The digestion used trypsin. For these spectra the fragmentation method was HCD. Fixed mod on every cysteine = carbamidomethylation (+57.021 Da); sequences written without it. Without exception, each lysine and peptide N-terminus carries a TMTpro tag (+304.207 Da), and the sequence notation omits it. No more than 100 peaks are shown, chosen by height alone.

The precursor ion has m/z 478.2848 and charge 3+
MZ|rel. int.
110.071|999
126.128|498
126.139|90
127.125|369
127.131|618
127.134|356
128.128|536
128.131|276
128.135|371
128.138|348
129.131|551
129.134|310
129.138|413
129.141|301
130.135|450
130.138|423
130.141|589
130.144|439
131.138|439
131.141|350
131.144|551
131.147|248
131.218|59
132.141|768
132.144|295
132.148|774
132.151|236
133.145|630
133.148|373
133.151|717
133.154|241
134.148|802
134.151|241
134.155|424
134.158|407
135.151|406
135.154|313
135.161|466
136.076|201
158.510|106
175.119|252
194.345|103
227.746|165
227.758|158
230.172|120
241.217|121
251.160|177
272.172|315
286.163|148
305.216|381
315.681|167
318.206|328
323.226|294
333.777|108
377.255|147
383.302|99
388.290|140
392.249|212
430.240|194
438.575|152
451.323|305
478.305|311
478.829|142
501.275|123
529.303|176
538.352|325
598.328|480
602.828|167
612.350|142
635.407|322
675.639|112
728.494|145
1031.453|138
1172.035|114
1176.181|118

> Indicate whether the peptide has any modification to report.
No, there is none to report.

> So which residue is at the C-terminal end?
K (lysine).

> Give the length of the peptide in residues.
Number of residues: 8.

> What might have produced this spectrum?
SHTPAPSK (high)

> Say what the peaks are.
110.071 -> Imm-H, 126.128 -> reporter ion, 127.125 -> reporter ion, 127.131 -> reporter ion, 127.134 -> reporter ion, 128.128 -> reporter ion, 128.131 -> reporter ion, 128.135 -> reporter ion, 128.138 -> reporter ion, 129.131 -> reporter ion, 129.134 -> reporter ion, 129.138 -> reporter ion, 129.141 -> reporter ion, 130.135 -> reporter ion, 130.138 -> reporter ion, 130.141 -> reporter ion, 130.144 -> reporter ion, 131.138 -> reporter ion, 131.141 -> reporter ion, 131.144 -> reporter ion, 131.147 -> reporter ion, 132.141 -> reporter ion, 132.144 -> reporter ion, 132.148 -> reporter ion, 132.151 -> reporter ion, 133.145 -> reporter ion, 133.148 -> reporter ion, 133.151 -> reporter ion, 133.154 -> reporter ion, 134.148 -> reporter ion, 134.151 -> reporter ion, 134.155 -> reporter ion, 134.158 -> reporter ion, 135.151 -> reporter ion, 135.154 -> reporter ion, 135.161 -> reporter ion, 305.216 -> whole tag, 315.681 -> b3++, 318.206 -> y3++, 392.249 -> b1, 451.323 -> y1, 529.303 -> b2, 538.352 -> y2, 612.350 -> b3-H2O, 635.407 -> y3

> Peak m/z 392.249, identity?
m/z 392.249 is b1: the first residue (S), charge 1+.

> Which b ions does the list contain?
b1, b2 and b3.